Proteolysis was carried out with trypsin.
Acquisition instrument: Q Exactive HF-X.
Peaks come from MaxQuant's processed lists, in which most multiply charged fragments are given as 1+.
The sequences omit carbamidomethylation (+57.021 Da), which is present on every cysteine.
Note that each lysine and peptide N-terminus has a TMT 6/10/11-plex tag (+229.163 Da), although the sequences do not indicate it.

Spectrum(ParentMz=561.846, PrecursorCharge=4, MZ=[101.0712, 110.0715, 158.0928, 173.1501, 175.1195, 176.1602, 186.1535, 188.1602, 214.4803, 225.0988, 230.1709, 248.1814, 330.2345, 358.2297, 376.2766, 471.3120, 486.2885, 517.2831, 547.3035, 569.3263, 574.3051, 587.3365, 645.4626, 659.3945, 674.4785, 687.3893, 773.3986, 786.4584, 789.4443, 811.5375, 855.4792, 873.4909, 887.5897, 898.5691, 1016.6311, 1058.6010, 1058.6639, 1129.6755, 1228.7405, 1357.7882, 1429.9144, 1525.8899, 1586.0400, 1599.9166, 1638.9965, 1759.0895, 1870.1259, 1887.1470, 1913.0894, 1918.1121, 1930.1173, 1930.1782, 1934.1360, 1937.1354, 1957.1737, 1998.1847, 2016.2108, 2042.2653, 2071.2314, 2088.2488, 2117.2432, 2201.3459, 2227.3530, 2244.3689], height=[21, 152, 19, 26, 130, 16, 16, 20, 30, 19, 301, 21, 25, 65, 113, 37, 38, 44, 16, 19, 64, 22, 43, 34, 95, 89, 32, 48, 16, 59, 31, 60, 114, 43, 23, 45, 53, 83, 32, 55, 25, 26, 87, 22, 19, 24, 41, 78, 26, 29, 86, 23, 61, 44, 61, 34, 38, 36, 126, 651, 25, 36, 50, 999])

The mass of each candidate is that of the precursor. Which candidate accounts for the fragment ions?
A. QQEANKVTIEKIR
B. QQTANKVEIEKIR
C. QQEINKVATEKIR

B

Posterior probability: 99%
Matched peaks:
* 175.12 = y1+
* 645.46 = y3+
* 887.59 = y5+
* 1016.63 = y6+
* 1759.09 = y11+
* 1887.15 = y12+
* 358.23 = b1+
* 486.29 = b2+
* 587.34 = b3+
* 1129.68 = b6+
* 1228.74 = b7+
* 1357.79 = b8+
* 1599.92 = b10+
* 1957.17 = b11+
* 158.09 = y1-NH3+
* 1870.13 = y12-NH3+
* 569.33 = b3-H2O+
* 330.23 = a1+
* 2244.37 = p+
* 101.07 = immonium Q
* 230.17 = intact tag